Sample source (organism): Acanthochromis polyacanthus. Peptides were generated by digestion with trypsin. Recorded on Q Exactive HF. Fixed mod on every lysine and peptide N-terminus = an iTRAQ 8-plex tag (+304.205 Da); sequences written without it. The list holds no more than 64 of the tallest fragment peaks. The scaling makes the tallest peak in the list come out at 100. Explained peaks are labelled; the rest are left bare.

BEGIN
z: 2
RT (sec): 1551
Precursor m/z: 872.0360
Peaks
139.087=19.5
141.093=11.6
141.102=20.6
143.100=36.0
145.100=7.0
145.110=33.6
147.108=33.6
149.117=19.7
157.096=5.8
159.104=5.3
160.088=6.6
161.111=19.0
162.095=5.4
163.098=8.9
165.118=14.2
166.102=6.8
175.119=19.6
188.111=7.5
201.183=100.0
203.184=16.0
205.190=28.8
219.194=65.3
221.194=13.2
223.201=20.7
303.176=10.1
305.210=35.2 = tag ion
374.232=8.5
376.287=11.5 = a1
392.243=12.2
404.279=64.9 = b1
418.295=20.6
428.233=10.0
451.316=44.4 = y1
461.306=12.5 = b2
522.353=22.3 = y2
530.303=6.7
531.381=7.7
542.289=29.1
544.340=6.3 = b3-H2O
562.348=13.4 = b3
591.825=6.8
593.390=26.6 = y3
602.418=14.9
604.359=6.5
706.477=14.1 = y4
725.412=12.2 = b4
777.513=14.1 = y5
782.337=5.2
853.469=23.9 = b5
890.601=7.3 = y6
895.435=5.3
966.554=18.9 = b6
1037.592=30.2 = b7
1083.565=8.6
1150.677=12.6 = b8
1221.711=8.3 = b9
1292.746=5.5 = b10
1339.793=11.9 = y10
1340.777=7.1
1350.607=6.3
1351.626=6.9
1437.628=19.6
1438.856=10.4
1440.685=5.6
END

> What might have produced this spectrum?
VGTYQLAIAAK
Match probability: 0.99